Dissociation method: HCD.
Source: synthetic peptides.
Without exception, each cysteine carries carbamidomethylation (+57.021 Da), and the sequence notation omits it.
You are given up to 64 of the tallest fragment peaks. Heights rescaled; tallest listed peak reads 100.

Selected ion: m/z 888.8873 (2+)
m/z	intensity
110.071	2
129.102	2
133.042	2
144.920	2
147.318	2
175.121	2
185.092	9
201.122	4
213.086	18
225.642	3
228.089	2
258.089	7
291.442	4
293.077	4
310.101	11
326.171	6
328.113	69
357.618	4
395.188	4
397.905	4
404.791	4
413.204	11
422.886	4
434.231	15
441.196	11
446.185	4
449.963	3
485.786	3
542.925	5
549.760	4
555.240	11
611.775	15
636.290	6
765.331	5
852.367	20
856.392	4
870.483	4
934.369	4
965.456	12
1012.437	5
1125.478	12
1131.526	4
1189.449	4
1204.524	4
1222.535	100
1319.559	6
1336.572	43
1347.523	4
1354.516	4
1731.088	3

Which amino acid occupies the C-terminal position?
Arginine [R].

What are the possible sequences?
#1 DPDINPCLSESDASTR: 99%

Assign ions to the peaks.
y11+	1222.535
b3+	328.113
y12+	1336.572
y8+	852.367
b2+	213.086
y4+	434.231
y11++	611.775
y10+	1125.478
y9+	965.456
b5+	555.240
b3-H2O+	310.101
b4+	441.196
a4+	413.204
a2+	185.092
int(PC)	258.089
int(PDI)	326.171
y12-NH3+	1319.559
y6+	636.290
y7+	765.331
b9+	1012.437
y11-H2O+	1204.524
int(LS)	201.122
y1+	175.121
immonium C(cam)	133.042

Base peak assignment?
mz=1222.535; ion=y11+; description=the last 11 residues (PCLSESDASTR), charge 1+

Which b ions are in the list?
b2, b3, b4, b5 and b9.

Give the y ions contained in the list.
y1, y4, y6, y7, y8, y9, y10, y11 and y12.